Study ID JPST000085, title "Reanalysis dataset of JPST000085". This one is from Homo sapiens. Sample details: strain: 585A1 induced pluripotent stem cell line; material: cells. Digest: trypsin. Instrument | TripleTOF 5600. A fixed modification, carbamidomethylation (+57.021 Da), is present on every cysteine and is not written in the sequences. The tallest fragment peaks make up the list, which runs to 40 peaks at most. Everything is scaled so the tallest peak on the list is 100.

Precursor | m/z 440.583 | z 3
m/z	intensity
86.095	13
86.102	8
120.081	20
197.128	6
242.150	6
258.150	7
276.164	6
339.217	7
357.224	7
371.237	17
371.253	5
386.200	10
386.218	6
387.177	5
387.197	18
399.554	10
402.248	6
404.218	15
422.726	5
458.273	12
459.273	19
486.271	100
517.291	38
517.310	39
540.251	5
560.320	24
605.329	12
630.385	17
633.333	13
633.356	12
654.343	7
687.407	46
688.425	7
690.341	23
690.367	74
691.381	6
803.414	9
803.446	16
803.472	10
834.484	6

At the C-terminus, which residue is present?
Lysine [K].

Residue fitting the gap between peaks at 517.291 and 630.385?
It works out to 113.094, which fits leucine or isoleucine (L/I) (residue mass 113.084).

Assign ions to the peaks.
404.218 y3, 517.291 y4, 630.385 y5, 687.407 y6, 834.484 y7, 357.224 b3, 486.271 b4, 633.333 b5, 690.367 b6, 803.446 b7, 258.150 y2-18, 386.200 y3-18, 387.197 y3-17, 339.217 b3-18, 458.273 a4, 242.150 int. IQ, 86.095 imm L/I, 120.081 imm F

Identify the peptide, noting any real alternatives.
RLSEFGLIQEK
Confidence in the match: 0.99